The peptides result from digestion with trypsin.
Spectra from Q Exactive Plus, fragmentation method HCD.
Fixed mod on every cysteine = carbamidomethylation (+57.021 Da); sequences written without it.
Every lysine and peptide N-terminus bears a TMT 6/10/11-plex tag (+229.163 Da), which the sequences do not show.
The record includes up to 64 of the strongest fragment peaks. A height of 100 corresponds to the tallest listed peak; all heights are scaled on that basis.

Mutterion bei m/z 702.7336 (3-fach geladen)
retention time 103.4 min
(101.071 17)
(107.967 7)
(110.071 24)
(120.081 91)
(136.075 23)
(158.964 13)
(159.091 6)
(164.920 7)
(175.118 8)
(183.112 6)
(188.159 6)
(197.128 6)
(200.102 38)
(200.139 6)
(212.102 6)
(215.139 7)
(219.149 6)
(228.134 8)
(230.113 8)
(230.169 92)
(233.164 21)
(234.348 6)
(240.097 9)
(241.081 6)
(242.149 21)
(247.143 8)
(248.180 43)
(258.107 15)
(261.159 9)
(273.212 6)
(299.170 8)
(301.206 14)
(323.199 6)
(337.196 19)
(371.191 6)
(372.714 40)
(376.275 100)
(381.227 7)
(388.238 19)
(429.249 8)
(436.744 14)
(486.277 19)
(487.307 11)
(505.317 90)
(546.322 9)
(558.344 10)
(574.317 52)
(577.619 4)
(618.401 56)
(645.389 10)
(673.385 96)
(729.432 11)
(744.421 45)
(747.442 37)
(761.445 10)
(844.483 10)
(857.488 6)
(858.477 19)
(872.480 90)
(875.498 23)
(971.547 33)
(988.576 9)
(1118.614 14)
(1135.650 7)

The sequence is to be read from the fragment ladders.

Neutral precursor mass: 2105.179 Da, from m/z 702.7336 at charge 3+.

y ladder, starting at 19.018 for water plus a proton, read from the C-terminus:
y1 376.275: +357.257 = K(+229.16)
y2 505.317: +129.042 = E
y3 618.401: +113.084 = L/I
y4 747.442: +129.041 = E
y5 875.498: +128.056 = Q
y6 988.576: +113.078 = L/I
y7 1135.650: +147.074 = F
Taking the last y ion from MH+ leaves 970.54 = an unresolved gap

b series, read from the N-terminus, beginning at a proton (1.007):
b1 301.206: +300.199 = A with the terminal +229.16
b2 388.238: +87.032 = S
b3 574.317: +186.079 = W
b4 673.385: +99.068 = V
b5 744.421: +71.036 = A
b6 872.480: +128.059 = Q
b7 971.547: +99.067 = V
b8 1118.614: +147.067 = F

The matching sequence is ASWVAQVFLQELEK, which has a calculated mass of 2105.193 Da. Telling L from I takes more than these masses.

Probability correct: 0.99
Explained peaks: immonium Q (101.071); immonium F (120.081); immonium W (159.091); internal-AQ (200.102); internal-QV-CO (200.139); internal-VF-CO (219.149); internal-QV (228.134); internal-QE-CO (230.113); tag ion (230.169); internal-FL-CO (233.164); internal-QE-H2O (240.097); internal-LQ (242.149); internal-VF (247.143); internal-QE (258.107); internal-FL (261.159); a1 (273.212); internal-VAQ (299.170); b1 (301.206); internal-LQE (371.191); y1 (376.275); b2 (388.238); y5-H2O^2 (429.249); y2-H2O (487.307); y2 (505.317); a3 (546.322); b3 (574.317); y3 (618.401); a4 (645.389); b4 (673.385); y4-H2O (729.432); b5 (744.421); y4 (747.442); a6 (844.483); y5-H2O (857.488); y5-NH3 (858.477); b6 (872.480); y5 (875.498); b7 (971.547); y6 (988.576); b8 (1118.614); y7 (1135.650)